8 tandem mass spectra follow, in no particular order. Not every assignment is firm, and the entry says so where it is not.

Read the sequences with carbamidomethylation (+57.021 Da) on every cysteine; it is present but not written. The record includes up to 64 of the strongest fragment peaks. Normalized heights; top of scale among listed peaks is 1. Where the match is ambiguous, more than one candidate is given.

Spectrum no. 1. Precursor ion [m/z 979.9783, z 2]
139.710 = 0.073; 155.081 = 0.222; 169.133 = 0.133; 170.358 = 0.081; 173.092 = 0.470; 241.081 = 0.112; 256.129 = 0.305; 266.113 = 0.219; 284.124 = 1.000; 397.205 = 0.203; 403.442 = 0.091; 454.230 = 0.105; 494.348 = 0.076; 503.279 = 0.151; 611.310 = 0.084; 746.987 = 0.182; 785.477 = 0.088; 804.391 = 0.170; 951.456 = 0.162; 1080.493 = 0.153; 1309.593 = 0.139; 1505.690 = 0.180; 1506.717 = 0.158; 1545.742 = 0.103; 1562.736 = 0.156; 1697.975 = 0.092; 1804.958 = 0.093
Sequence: (+26)-EQLGPVTQEFWDNLEK
Estimated probability: 85%
Calculated mass: 1957.9422 Da
Order not fixed by the main ion series: E1-Q2, P5-V6, T7-Q8, W11-D12, N13-K16
Marked peaks: 155.08 -> int GP; 256.13 -> a2; 266.11 -> b2-H2O; 284.12 -> b2; 397.21 -> b3; 454.23 -> b4; 503.28 -> y4; 804.39 -> y6; 951.46 -> y7; 1080.49 -> y8; 1309.59 -> y10; 1505.69 -> y12; 1545.74 -> y13-NH3; 1562.74 -> y13

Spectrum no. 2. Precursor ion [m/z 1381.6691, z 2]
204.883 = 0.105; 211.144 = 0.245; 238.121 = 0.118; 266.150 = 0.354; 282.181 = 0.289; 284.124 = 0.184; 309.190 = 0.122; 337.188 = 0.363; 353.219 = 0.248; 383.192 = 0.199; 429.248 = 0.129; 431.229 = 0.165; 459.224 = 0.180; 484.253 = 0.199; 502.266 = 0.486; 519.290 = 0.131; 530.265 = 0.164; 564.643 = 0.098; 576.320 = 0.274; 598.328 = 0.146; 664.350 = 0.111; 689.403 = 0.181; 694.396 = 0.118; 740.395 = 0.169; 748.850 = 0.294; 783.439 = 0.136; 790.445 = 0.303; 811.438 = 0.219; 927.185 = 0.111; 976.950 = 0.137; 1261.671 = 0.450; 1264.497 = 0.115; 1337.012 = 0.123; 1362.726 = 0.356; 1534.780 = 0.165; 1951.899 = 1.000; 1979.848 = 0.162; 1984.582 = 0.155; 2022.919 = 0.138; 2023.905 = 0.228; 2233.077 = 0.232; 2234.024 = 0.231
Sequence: (fo)-APSVFPLAPCCGDTPSSTVTLGCLVK
Estimated probability: 25%
Close rivals: APS(fo)VFPLAPCCGDTPSSTVTLGCLVK, 10%
Same sequence; the site is what is uncertain.
Marked peaks for the first candidate: 211.14 -> int PL; 282.18 -> int PLA; 284.12 -> b3; 383.19 -> b4; 429.25 -> int FPLA; 431.23 -> int PSVF; 502.27 -> y4-NH3; 519.29 -> y4; 530.27 -> b5; 576.32 -> y5; 689.40 -> y6; 740.40 -> b7; 783.44 -> a8; 790.45 -> y7; 811.44 -> b8; 1261.67 -> y12; 1362.73 -> y13; 1534.78 -> y15; 1951.90 -> y18; 2022.92 -> y19; 2233.08 -> y21

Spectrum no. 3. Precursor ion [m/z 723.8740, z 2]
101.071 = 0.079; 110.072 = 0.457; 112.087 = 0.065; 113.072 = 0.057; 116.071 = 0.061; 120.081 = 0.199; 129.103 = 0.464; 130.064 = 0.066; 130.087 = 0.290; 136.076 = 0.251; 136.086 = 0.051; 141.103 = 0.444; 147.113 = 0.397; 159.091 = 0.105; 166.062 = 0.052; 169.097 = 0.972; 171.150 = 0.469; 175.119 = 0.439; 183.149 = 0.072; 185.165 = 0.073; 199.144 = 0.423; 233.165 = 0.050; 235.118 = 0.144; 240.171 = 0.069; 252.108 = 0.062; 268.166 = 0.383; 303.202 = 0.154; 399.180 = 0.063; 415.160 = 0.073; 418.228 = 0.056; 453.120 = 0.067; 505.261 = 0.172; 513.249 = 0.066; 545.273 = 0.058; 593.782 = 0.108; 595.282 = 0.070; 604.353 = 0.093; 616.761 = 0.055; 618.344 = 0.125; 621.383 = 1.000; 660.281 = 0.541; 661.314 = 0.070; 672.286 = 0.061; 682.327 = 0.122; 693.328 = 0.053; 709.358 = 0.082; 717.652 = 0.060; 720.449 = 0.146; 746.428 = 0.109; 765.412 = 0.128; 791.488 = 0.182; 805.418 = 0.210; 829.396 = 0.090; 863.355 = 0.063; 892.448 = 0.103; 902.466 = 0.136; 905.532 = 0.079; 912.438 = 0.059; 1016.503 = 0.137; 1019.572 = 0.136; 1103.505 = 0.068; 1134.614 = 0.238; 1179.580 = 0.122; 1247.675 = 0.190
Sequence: (+26)-AAVYNHFISDGVK
Estimated probability: 85%
Calculated mass: 1445.7303 Da
Order not fixed by the main ion series: A1-A2, G11-V12
Marked peaks: 110.07 -> imm(H); 120.08 -> imm(F); 129.10 -> y1-H2O; 130.09 -> y1-NH3; 136.08 -> imm(Y); 141.10 -> a2; 147.11 -> y1; 169.10 -> b2; 240.17 -> a3; 252.11 -> int NH; 268.17 -> b3; 303.20 -> y3; 399.18 -> int NHF; 418.23 -> y4; 505.26 -> y5; 545.27 -> b5; 618.34 -> y6; 682.33 -> b6; 765.41 -> y7; 829.40 -> b7; 902.47 -> y8; 1016.50 -> y9; 1179.58 -> y10

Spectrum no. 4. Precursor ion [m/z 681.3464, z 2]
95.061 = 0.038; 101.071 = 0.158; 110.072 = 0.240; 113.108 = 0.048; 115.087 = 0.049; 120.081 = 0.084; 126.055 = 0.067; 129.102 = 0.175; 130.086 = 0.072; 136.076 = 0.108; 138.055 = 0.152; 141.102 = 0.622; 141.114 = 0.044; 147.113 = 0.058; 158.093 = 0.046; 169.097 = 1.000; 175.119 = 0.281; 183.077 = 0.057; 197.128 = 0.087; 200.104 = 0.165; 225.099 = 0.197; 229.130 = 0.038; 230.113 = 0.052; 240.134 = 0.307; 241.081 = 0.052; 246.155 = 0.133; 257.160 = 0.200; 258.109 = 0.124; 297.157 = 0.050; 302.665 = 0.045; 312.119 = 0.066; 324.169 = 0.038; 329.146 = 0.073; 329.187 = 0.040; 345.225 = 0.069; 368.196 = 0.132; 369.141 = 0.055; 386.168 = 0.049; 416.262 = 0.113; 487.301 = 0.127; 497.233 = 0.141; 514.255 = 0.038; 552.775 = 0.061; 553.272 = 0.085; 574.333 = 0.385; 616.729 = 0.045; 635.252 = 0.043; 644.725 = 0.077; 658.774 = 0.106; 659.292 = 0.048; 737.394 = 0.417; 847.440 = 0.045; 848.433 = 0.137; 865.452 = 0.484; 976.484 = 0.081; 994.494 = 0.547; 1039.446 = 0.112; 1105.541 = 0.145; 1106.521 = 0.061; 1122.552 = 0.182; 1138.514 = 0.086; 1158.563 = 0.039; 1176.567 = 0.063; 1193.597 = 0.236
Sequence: (+26)-AAAQEQYSAAVAR
Estimated probability: 90%
Calculated mass: 1360.6735 Da
Order not fixed by the main ion series: A1-A2
Marked peaks: 101.07 -> imm(Q); 136.08 -> imm(Y); 141.10 -> a2; 158.09 -> y1-NH3; 169.10 -> b2; 175.12 -> y1; 200.10 -> int AQ; 229.13 -> y2-NH3; 230.11 -> int SAA; 240.13 -> b3; 246.16 -> y2; 258.11 -> int QE; 329.15 -> int AQE; 345.23 -> y3; 368.20 -> b4; 386.17 -> int QEQ; 416.26 -> y4; 487.30 -> y5; 497.23 -> b5; 552.78 -> y10-H2O++; 553.27 -> y10-NH3++; 574.33 -> y6; 737.39 -> y7; 847.44 -> y8-H2O; 848.43 -> y8-NH3; 865.45 -> y8; 976.48 -> y9-H2O; 994.49 -> y9; 1105.54 -> y10-NH3; 1122.55 -> y10; 1176.57 -> y11-NH3; 1193.60 -> y11

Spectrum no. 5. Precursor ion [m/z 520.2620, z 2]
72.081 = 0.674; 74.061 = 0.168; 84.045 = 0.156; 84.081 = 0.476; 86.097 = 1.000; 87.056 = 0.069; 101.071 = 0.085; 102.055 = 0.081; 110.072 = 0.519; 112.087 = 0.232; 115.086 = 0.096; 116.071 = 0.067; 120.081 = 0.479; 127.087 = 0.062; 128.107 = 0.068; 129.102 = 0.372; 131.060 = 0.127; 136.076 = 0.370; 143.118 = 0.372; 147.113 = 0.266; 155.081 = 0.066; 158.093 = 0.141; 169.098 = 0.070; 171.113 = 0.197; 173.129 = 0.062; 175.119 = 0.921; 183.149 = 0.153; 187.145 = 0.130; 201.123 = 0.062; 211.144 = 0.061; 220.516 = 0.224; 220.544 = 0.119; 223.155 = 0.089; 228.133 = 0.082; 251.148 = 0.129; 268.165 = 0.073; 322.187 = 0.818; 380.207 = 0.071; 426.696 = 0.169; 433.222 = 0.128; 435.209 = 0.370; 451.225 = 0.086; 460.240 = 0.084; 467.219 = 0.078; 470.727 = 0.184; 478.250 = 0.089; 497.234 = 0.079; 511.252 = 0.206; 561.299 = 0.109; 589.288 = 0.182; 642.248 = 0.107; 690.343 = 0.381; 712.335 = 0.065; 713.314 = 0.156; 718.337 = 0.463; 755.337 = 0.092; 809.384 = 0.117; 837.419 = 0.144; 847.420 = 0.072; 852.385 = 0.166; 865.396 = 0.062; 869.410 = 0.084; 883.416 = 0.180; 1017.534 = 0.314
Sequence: VAPLGEEFR plus a sodium ion in place of a proton (+21.982 Da), site not determined
Estimated probability: 90%
Marked peaks: 72.08 -> imm(V); 84.05 -> imm(E-H2O); 86.10 -> imm(L/I); 102.06 -> imm(E); 112.09 -> imm(R-NH3); 120.08 -> imm(F); 143.12 -> a2; 158.09 -> y1-NH3; 169.10 -> int AP; 171.11 -> b2; 175.12 -> y1; 183.15 -> int PL-CO; 211.14 -> int PL; 268.17 -> b3; 322.19 -> y2; 426.70 -> y7-NH3++; 433.22 -> y3-H2O; 435.21 -> y7++; 451.23 -> y3; 470.73 -> y8++; 511.25 -> p-H2O++; 561.30 -> a6; 589.29 -> b6; 642.25 -> y5-NH3; 690.34 -> a7; 718.34 -> b7; 755.34 -> y6-NH3; 852.39 -> y7-NH3; 865.40 -> b8; 869.41 -> y7

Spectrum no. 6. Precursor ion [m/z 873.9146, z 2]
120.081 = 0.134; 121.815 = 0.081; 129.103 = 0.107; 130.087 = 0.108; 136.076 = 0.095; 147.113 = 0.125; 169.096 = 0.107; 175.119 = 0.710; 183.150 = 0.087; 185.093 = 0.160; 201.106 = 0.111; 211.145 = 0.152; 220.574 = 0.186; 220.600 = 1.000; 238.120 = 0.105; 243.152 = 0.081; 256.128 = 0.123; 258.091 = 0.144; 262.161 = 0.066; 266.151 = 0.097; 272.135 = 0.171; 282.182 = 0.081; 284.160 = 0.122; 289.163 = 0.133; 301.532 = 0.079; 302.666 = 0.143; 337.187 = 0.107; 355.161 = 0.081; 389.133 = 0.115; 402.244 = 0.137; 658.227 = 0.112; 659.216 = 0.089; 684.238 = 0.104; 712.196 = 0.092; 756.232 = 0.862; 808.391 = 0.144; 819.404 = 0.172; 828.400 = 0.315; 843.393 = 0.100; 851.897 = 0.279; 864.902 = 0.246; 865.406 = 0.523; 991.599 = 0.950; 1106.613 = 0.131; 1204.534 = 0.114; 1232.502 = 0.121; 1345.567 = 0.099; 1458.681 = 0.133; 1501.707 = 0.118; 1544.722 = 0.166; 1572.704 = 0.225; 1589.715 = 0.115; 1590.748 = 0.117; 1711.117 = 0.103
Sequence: MPCTEDYLSLILNR with a sodium ion in place of a proton (+21.982 Da); the site is not settled
Estimated probability: 90%
Marked peaks: 136.08 -> imm(Y); 175.12 -> y1; 201.11 -> a2; 258.09 -> int PC; 272.14 -> y2-NH3; 289.16 -> y2; 389.13 -> b3; 402.24 -> y3; 756.23 -> b6; 808.39 -> y13++; 864.90 -> p-H2O++; 865.41 -> p-NH3++; 991.60 -> y8; 1106.61 -> y9; 1232.50 -> b10; 1345.57 -> b11; 1458.68 -> b12; 1501.71 -> y12-NH3; 1544.72 -> a13; 1572.70 -> b13

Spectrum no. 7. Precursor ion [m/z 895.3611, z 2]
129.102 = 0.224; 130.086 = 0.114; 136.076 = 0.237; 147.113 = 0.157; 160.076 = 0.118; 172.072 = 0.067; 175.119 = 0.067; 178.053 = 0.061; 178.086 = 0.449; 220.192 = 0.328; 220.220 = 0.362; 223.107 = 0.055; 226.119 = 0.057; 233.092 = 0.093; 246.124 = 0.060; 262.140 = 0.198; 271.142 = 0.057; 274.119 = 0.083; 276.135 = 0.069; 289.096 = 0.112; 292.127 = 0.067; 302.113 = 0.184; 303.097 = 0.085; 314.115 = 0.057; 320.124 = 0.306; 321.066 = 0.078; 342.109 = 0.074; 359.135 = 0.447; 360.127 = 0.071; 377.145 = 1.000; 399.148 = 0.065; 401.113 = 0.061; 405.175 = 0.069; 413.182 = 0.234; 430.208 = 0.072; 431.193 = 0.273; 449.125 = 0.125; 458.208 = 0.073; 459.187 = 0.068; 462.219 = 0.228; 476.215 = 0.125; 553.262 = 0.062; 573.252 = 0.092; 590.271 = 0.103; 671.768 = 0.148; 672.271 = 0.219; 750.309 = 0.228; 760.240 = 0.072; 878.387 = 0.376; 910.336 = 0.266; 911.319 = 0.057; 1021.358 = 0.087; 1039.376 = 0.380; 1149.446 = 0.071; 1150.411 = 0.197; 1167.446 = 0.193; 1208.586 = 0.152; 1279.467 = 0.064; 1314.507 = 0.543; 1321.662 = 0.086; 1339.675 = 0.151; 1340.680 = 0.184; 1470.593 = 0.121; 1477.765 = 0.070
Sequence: (ac)-YNGVFQECCQAEDK
Estimated probability: 40%
Marked peaks: 129.10 -> y1-H2O; 130.09 -> y1-NH3; 136.08 -> imm(Y); 147.11 -> y1; 172.07 -> int NG; 178.09 -> a1; 262.14 -> y2; 271.14 -> int NGV; 276.14 -> int FQ; 289.10 -> int CQ; 292.13 -> a2; 302.11 -> b2-H2O; 303.10 -> b2-NH3; 320.12 -> b2; 321.07 -> int CC; 359.14 -> b3-H2O; 377.15 -> b3; 405.18 -> int FQE; 449.13 -> int CCQ; 458.21 -> b4-H2O; 459.19 -> b4-NH3; 462.22 -> y4; 476.22 -> b4; 573.25 -> y5-NH3; 590.27 -> y5; 750.31 -> y6; 910.34 -> y7; 1039.38 -> y8; 1150.41 -> y9-NH3; 1167.45 -> y9; 1314.51 -> y10; 1470.59 -> y12

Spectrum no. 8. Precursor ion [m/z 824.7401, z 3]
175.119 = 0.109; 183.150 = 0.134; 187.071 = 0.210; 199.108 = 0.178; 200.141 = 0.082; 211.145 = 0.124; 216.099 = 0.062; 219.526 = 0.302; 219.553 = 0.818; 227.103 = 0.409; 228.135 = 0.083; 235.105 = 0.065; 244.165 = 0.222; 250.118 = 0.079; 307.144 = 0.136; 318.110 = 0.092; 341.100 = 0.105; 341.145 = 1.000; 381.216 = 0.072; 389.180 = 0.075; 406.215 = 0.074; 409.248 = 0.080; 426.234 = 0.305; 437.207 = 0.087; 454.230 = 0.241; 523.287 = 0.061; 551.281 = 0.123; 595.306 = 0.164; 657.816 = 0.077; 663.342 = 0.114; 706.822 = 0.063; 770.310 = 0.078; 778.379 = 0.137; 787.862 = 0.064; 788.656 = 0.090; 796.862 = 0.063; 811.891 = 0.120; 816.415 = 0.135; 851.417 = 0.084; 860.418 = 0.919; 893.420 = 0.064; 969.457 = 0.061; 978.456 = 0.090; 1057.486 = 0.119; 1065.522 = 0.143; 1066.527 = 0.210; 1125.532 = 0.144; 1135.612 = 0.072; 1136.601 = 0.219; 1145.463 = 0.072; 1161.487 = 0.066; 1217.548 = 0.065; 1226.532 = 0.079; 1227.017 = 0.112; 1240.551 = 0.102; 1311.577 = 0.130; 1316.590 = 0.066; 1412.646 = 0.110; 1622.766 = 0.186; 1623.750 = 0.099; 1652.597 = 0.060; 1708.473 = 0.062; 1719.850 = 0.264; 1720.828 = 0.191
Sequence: DAIPENLPPLTADFAEDK(me)DVCK
Estimated probability: 60%
Close rivals: DAIPENLPPLTADFAEDKD(me)VCK, 25%
Same sequence; the site is what is uncertain.
Marked peaks for the first candidate: 187.07 -> b2; 307.14 -> y2; 341.15 -> int PEN; 389.18 -> y3-NH3; 406.22 -> y3; 409.25 -> int PPLT; 454.23 -> int IPEN; 551.28 -> int PENLP; 595.31 -> int PPLTAD; 663.34 -> y5; 706.82 -> y12++; 778.38 -> y6; 811.89 -> y14++; 851.42 -> y15-H2O++; 860.42 -> y15++; 978.46 -> y8; 1125.53 -> y9; 1240.55 -> y10; 1311.58 -> y11; 1412.65 -> y12; 1622.77 -> y14; 1719.85 -> y15

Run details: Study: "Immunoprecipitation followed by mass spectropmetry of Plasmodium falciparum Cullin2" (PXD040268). The specimen is from Plasmodium falciparum 3D7. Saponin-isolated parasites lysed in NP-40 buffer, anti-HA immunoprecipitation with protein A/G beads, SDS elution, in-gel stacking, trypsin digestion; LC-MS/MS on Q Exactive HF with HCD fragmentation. The sample: material: asexual blood-stage parasites (saponin-isolated); extract: anti-HA immunoprecipitate. Peptides were produced with trypsin as the protease. How were the spectra acquired? On Q Exactive HF, using HCD.